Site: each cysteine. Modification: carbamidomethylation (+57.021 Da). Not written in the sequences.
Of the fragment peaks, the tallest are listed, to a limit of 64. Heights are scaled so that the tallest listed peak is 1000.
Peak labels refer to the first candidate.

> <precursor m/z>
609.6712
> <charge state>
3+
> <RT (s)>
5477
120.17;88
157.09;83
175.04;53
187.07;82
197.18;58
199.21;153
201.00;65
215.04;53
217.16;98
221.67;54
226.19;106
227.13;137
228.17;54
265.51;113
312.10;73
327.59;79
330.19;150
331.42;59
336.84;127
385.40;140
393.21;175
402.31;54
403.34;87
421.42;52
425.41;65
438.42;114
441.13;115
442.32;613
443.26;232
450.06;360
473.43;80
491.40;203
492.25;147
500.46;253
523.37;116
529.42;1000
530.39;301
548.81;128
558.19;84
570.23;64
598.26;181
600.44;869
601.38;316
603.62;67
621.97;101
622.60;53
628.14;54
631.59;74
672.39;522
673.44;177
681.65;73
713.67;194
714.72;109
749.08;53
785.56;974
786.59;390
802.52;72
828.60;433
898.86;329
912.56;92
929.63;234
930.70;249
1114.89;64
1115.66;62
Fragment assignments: y3 385.40; y4 442.32; y4++ 221.67; y5 529.42; y5++ 265.51; y6 600.44; y8 828.60; y9 929.63; b6 672.39; b6++ 336.84; b7 785.56; b8++ 450.06; b9++ 500.46; b10++ 558.19; y4-NH3 425.41; y9-NH3 912.56; b2-H2O 226.19; b2-NH3 227.13; b9-H2O++ 491.40; b10-H2O++ 548.81; y7 or b14-NH3++ 713.67; y4 isotope 443.26; y5 isotope 530.39; b6 isotope 673.44; b7 isotope 786.59
Proposed sequence: RSEVEALITDLASGPLR
Reliability: 0.99
Mods: none; Molecular formula: C78H135N23O27; Bonds covered: 9 of 16; Protein's organism: Methylorubrum extorquens; Order not shown by the fragments: R1-A6, P15-R17

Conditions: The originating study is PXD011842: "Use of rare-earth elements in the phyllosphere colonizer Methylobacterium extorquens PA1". The specimen is from Methylorubrum extorquens PA1. The proteins were cleaved with trypsin. These are HCD spectra acquired on Orbitrap Fusion. Fragment tolerance: 0.5 m/z.